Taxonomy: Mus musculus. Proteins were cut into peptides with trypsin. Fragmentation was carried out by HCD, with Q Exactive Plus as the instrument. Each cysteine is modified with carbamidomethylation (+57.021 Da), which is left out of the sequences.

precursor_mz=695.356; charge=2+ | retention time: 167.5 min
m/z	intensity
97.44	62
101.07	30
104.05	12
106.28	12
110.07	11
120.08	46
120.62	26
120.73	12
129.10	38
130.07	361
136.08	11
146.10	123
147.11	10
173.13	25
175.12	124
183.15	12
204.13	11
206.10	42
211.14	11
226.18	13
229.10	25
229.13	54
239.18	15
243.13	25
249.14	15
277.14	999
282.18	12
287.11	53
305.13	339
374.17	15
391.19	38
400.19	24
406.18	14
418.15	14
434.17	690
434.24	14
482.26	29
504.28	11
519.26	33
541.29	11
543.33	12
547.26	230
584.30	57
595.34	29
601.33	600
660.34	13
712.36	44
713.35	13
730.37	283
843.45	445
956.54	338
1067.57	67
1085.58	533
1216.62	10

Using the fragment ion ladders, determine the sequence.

The neutral mass calculated from the precursor m/z 695.356 and charge 2+ is 1388.697 Da.

The y-ion series, read from the C-terminus, with a start of 19.018 (water plus a proton):
y1 175.12: +156.10 = R
y3 391.19: +216.07 = a gap that fits D + T, or E + S (order open)
y4 504.28: +113.09 = L/I
y5 601.33: +97.05 = P
y6 730.37: +129.04 = E
y7 843.45: +113.08 = L/I
y8 956.54: +113.09 = L/I
y9 1085.58: +129.04 = E
y10 1216.62: +131.04 = M
Spacing between the final y ion and MH+: 173.08 = F with the terminal +26.02

Reading the b ions from the N-terminus, with a proton (1.007) as the start:
b(n) 305.13: +304.12 = an unassigned stretch
b(n) 434.17: +129.04 = E
b(n) 547.26: +113.09 = L/I
b(n) 660.34: +113.08 = L/I

Combined: [+26.0157]-FMELLEPL(216.07 Da)R. These steps give only the mass of each gap. Any L could be I.

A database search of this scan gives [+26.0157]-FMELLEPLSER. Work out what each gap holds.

- SE: calculated 216.075, observed 216.07
Whole peptide: calculated 1388.701 Da, measured 1388.697.

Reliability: 90%
What each peak is: y1 175.12; y3 391.19; y4 504.28; y5 601.33; y6 730.37; y7 843.45; y8 956.54; y9 1085.58; y10 1216.62; b2 305.13; b3 434.17; b4 547.26; b5 660.34; y3-NH3 374.17; y5-NH3 584.30; y6-H2O 712.36; y9-H2O 1067.57; a1 146.10; a2 277.14; a3 406.18; internal-PL-CO 183.15; internal-PL 211.14; internal-EL 243.13; immonium M 104.05; immonium F 120.08